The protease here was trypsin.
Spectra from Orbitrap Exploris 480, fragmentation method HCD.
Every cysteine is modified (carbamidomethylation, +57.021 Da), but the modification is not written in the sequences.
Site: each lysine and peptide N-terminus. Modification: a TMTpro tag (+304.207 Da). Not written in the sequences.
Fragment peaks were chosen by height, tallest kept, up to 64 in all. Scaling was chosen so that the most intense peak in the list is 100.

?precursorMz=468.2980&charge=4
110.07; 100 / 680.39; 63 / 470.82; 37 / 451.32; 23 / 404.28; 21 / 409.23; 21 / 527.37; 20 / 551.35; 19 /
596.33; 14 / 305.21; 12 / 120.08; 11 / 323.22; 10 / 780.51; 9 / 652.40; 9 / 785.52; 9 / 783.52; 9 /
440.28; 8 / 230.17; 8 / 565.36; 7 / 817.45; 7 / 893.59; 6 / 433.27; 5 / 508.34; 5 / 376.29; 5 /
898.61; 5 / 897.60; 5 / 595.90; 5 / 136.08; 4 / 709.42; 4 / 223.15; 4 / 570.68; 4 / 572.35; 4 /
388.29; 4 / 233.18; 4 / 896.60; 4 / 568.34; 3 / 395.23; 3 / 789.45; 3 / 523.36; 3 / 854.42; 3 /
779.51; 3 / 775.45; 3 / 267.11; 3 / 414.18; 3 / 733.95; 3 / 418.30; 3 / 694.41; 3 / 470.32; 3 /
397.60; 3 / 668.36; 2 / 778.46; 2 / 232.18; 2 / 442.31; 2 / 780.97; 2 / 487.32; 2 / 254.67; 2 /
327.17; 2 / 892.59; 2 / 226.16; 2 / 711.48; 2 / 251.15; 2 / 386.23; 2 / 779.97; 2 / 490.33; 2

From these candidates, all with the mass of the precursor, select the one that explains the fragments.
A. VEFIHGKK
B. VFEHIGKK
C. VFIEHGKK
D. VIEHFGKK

It is B, VFEHIGKK. Matched b and y ions: 9 for A, 13 for B, 7 for C and 6 for D.

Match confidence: firm
Peak assignments: 110.07 (imm(H)), 680.39 (b3+), 470.82 (y3++), 451.32 (y1+), 404.28 (b1+), 409.23 (b4++), 527.37 (y4++), 551.35 (b2+), 305.21 (tag ion), 120.08 (imm(F)), 652.40 (a3+), 817.45 (b4+), 376.29 (a1+), 595.90 (y5++), 223.15 (internal HI-CO), 789.45 (a4+), 523.36 (a2+), 267.11 (internal EH), 414.18 (internal FEH), 733.95 (y7++), 397.60 (y5+++), 442.31 (y2++), 226.16 (y1++), 251.15 (internal HI), 490.33 (internal GK)